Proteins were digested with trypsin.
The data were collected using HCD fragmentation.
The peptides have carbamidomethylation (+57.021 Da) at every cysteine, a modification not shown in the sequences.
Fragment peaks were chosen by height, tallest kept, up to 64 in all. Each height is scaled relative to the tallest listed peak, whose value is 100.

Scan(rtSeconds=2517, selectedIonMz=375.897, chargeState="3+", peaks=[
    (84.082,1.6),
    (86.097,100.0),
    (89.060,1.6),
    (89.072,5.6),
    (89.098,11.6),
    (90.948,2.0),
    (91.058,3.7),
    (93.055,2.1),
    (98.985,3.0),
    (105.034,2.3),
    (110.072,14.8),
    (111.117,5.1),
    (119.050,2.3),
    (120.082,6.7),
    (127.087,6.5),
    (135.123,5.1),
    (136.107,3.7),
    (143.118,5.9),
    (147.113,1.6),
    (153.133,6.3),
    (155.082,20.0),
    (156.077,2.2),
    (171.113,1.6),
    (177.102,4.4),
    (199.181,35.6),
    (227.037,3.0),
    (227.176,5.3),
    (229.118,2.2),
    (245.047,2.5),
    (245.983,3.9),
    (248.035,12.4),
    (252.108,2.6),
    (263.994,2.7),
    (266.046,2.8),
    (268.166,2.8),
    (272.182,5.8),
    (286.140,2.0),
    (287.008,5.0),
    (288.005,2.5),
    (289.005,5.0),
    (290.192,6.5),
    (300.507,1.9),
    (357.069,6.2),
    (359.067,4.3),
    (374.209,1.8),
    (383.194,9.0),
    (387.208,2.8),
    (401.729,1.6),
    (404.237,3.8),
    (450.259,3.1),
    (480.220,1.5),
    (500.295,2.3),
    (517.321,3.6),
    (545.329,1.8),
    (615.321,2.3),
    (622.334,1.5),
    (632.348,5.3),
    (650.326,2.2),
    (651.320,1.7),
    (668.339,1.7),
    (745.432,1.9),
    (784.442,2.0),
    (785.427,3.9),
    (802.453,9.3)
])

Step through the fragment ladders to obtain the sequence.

The precursor m/z of 375.897 at charge 3+ translates to a neutral mass of 1124.669 Da.

y ions read from the C-terminal end; the starting point is water plus a proton (19.018):
y1 153.133: +134.115 = K(+6.02)
y2 290.192: +137.059 = H
y3 404.237: +114.045 = N
y4 517.321: +113.084 = L/I
y5 632.348: +115.027 = D
y6 745.432: +113.084 = L/I
y7 802.453: +57.021 = G
Beyond the last y ion, up to the whole peptide (MH+): 323.22 = a gap (residues unknown)

These singly charged ions give only part of the sequence: [gap 323.22]GLDLNHK[Label:13C(6)]. Mass does not tell L from I, so L stands for either.

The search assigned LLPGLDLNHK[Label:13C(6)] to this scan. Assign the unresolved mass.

323.22: LLP, 323.221 by calculation
Calculated mass 1124.665 Da; observed 1124.669 Da.

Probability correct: 99%
Peak identities: 86.097 immonium L/I; 110.072 immonium H; 127.087 internal PG-CO; 135.123 y1-H2O; 136.107 y1-NH3; 143.118 internal GL-CO; 153.133 y1; 155.082 internal PG; 171.113 internal GL; 199.181 a2; 227.176 b2; 229.118 internal LD; 252.108 internal NH; 268.166 internal LPG; 272.182 y2-H2O; 286.140 internal GLD; 290.192 y2; 300.507 y8+++; 383.194 internal PGLD; 387.208 y3-NH3; 401.729 y7++; 404.237 y3; 450.259 y8++; 480.220 internal DLNH; 500.295 y4-NH3; 517.321 y4; 615.321 y5-NH3; 632.348 y5; 745.432 y6; 784.442 y7-H2O; 785.427 y7-NH3; 802.453 y7